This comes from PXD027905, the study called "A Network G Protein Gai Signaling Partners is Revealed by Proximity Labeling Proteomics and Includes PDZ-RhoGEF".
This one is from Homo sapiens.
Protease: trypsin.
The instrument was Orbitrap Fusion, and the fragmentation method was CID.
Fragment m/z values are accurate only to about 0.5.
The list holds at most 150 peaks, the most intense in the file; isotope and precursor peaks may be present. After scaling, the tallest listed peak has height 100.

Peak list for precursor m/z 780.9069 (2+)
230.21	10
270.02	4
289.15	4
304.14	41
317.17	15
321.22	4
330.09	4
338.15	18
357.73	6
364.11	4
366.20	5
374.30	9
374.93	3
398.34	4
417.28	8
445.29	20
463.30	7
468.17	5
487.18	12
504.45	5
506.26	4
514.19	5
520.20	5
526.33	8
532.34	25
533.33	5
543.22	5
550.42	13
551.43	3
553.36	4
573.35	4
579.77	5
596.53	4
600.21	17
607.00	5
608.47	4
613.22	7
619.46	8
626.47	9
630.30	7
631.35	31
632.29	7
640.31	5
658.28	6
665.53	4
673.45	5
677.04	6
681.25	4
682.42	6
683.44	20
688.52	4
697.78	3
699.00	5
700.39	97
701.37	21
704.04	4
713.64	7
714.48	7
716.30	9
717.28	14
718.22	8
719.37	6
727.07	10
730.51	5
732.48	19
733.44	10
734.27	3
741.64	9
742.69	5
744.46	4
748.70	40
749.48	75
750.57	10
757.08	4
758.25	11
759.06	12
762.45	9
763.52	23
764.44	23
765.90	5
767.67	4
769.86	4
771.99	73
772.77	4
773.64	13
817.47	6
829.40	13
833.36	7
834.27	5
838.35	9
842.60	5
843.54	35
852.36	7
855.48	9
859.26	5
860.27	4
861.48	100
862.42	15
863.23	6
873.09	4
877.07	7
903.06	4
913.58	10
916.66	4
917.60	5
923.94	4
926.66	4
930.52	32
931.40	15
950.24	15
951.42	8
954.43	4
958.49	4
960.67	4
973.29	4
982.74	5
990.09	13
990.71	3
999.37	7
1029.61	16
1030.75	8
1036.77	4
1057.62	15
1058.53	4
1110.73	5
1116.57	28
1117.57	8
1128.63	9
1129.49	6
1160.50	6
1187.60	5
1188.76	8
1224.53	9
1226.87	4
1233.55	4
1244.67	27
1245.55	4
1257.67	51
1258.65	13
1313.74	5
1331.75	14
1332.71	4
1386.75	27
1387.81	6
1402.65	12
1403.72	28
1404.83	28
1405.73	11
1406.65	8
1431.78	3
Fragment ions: {"304.14": "y2", "700.39": "y6", "829.40": "y7", "930.52": "y8", "1029.61": "y9", "1116.57": "y10", "1187.60": "y11", "1244.67": "y12", "317.17": "b1", "374.30": "b2", "445.29": "b3", "532.34": "b4", "631.35": "b5", "732.48": "b6", "861.48": "b7", "958.49": "b8", "1057.62": "b9", "1128.63": "b10", "1257.67": "b11", "1386.75": "b12", "487.18": "y4-NH3", "682.42": "y6-H2O", "714.48": "b6-H2O", "843.54": "b7-H2O", "289.15": "a1", "417.28": "a3", "771.99": "prec-H2O²⁺", "533.33": "b4 iso1", "632.29": "b5 iso1", "701.37": "y6 iso1", "733.44": "b6 iso1", "862.42": "b7 iso1", "931.40": "y8 iso1", "1030.75": "y9 iso1", "1058.53": "b9 iso1", "1117.57": "y10 iso1", "1129.49": "b10 iso1", "1245.55": "y12 iso1", "1258.65": "b11 iso1", "1387.81": "b12 iso1"}
Interpretation: (+229.16)-SGASVTEPVAEER
Estimated confidence: 99%
Alternatives: none
Elemental formula: C62[13C]4H110N17[15N]O25
Taxon: Homo sapiens
Observed mass: 1559.799 Da
Order not shown by the fragments: none